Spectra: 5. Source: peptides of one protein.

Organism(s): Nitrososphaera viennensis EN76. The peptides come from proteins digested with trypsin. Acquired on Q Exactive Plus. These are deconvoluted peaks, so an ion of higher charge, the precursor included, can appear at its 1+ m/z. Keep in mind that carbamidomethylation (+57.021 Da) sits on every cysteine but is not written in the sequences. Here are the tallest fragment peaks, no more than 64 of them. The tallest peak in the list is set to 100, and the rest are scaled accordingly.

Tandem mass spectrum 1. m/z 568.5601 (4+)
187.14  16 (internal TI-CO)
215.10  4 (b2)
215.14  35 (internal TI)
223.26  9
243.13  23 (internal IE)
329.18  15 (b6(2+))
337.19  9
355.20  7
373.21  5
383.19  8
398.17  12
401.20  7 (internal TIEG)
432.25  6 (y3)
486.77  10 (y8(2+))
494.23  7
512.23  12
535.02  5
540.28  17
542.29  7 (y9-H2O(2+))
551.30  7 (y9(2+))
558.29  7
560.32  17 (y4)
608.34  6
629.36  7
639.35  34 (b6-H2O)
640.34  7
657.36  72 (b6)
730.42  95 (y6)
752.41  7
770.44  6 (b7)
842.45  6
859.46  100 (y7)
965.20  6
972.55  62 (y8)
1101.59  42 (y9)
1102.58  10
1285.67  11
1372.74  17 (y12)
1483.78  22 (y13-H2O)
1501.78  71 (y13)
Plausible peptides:
* VDKVNTIEGTLEIEGIQREK (very strong)

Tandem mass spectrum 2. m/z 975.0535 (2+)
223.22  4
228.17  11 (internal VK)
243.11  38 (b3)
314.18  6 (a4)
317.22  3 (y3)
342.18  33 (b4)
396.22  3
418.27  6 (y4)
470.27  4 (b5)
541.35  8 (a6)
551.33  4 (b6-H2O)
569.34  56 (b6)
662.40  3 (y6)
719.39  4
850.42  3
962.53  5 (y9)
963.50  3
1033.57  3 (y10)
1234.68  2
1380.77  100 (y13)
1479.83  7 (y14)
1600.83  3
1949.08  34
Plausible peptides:
* GGQVKVPIHASNVMITGLK (very strong)

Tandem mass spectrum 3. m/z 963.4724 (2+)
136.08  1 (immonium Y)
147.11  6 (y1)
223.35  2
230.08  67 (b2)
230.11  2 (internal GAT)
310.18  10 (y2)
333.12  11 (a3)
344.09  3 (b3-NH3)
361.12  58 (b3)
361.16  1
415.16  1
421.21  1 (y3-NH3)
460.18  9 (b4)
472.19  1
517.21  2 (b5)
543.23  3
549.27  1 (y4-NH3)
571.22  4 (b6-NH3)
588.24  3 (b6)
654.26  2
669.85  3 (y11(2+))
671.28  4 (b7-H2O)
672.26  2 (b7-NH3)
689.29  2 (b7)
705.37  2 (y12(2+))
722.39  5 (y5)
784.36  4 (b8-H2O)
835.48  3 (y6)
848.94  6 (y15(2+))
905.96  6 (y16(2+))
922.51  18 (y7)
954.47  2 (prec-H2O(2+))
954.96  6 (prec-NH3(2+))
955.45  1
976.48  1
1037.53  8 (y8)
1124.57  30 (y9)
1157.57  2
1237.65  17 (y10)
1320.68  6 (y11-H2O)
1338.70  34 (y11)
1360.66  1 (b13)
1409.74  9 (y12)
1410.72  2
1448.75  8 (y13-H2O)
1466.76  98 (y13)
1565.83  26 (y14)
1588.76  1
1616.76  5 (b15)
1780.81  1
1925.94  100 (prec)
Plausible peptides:
* DNMVGATLSDSLRQQYK (very strong)

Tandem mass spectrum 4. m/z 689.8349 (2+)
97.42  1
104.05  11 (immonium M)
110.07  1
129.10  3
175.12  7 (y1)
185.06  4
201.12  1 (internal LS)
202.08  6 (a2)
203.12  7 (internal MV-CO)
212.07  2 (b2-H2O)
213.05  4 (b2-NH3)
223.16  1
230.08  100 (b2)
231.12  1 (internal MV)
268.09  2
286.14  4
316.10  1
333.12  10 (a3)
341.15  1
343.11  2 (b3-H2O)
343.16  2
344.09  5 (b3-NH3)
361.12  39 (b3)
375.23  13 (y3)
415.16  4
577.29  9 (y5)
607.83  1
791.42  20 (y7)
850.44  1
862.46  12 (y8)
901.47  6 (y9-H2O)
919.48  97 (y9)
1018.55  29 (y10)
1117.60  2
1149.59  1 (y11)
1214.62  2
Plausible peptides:
* DNMVGATLSDSLR (very strong)

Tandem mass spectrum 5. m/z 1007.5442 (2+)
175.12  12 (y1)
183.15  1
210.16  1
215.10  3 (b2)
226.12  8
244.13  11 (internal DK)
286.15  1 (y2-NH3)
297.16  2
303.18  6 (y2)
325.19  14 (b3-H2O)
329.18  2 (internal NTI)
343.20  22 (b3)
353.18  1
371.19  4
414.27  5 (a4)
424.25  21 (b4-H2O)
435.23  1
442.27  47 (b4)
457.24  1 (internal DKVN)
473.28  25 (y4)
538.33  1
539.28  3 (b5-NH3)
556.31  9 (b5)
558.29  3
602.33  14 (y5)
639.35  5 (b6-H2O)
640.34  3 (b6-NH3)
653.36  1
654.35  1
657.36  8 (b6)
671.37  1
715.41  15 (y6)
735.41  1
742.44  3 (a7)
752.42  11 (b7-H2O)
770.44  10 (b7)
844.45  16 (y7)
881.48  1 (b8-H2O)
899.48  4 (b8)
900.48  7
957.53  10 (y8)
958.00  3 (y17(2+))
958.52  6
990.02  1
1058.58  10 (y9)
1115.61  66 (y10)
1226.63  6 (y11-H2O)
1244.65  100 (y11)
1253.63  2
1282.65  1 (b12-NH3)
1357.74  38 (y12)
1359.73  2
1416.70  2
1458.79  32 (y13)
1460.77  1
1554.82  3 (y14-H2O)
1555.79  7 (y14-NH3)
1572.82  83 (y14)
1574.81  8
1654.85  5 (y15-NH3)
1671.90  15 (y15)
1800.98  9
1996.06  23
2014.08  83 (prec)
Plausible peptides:
* VDKVNTIEGTLEIEGIQR (very strong)

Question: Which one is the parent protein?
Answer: Large ribosomal subunit protein uL24 (rpl24p, A0A060HGH2).

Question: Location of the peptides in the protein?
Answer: DNMVGATLSDSLR (16-28), DNMVGATLSDSLRQQYK (16-32), VDKVNTIEGTLEIEGIQR (58-75), VDKVNTIEGTLEIEGIQREK (58-77), GGQVKVPIHASNVMITGLK (80-98).

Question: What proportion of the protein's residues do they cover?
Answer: In residues: 56 of 149, or 38%.